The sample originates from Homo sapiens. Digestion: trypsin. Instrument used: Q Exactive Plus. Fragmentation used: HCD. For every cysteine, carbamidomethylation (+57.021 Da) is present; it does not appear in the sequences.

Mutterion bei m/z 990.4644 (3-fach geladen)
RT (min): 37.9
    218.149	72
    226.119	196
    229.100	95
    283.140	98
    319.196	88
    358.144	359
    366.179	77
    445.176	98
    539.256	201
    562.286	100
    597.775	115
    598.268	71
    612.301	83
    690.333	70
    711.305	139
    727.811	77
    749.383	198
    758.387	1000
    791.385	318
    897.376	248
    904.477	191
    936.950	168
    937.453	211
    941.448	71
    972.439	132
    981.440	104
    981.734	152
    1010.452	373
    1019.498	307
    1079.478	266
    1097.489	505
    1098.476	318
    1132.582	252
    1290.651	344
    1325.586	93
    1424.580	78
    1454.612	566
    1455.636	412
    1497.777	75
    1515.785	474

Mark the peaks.
| m/z | ion |
|---|---|
| 218.149 | y2 +AK |
| 319.196 | y3 +T |
| 562.286 | y5 +QD |
| 690.333 | y6 +Q |
| 791.385 | y7 +T |
| 904.477 | y8 +I |
| 1019.498 | y9 +D |
| 1132.582 | y10 +L |
| 1290.651 | y12 +GT |
| 1515.785 | y14 +PQ |
| 758.387 | y14 2+ |
| 936.950 | y17 2+ +PME |
| 539.256 | b5 |
| 711.305 | b7 +GN[Deamidated] |
| 897.376 | b9 +GE |
| 1010.452 | b10 +I |
| 1097.489 | b11 +S |
| 597.775 | b12 2+ +P |
| 1325.586 | b13 +M |
| 1454.612 | b14 +E |
| 727.811 | b14 2+ |
| 1497.777 | y14-H2O |
| 749.383 | y14-H2O 2+ |
| 1079.478 | b11-H2O |
| 226.119 | int PQ |
| 229.100 | int PM |
| 283.140 | int PQG |
| 358.144 | int PME |
| 445.176 | int SPME |
| 612.301 | int PQGTLD |
| 937.453 | y17 2+ 13C |

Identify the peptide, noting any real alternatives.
{"TSNHVGN[Deamidated]GEISPMEPQGTLDITQQDTAK": "95%"}

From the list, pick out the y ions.
y2, y3, y5, y6, y7, y8, y9, y10, y12, y14 and y17.

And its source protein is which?
AT-rich interactive domain-containing protein 2 (ARID2, Q68CP9), residues 1381 to 1408.

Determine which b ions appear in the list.
b5, b7, b9, b10, b11, b12, b13 and b14.